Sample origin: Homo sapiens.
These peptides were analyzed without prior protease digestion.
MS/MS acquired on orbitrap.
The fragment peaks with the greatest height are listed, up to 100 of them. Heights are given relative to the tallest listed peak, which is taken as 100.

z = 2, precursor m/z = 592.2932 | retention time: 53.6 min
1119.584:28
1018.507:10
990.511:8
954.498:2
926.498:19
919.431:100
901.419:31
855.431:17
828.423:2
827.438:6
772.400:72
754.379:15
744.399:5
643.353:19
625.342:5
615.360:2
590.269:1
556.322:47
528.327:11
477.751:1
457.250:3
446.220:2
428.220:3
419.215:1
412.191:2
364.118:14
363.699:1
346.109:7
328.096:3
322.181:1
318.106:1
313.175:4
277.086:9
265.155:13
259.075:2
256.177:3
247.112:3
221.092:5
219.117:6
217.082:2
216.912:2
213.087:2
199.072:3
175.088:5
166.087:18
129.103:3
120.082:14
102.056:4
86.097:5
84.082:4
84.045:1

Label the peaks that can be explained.
166.087: y1 | 265.155: y2 | 412.191: y3 | 256.177: b2 | 457.250: b5 | 556.322: b6 | 643.353: b7 | 322.181: b7²⁺ | 772.400: b8 | 919.431: b9 | 1018.507: b10 | 625.342: b7-H2O | 313.175: b7-H2O²⁺ | 754.379: b8-H2O | 855.431: b9-CH4SO | 901.419: b9-H2O | 954.498: b10-CH4SO | 528.327: a6 | 615.360: a7 | 744.399: a8 | 990.511: a10 | 199.072: internal SE-H2O | 217.082: internal SE | 219.117: internal M[+15.9949]V-CO | 247.112: internal M[+15.9949]V | 259.075: internal EM[+15.9949]-H2O | 277.086: internal EM[+15.9949] | 346.109: internal SEM[+15.9949]-H2O | 364.118: internal SEM[+15.9949] | 84.045: imm E-H2O | 102.056: imm E | 120.082: imm F

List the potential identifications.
{"RVSGGVSEM[+15.9949]VF": 0.99}

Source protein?
Receptor-type tyrosine-protein phosphatase zeta (PTPRZ1, P23471), residues 111 to 121.

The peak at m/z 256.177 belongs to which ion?
Assignment for m/z 256.177: b2, i.e. the first 2 residues (RV), charge 1+.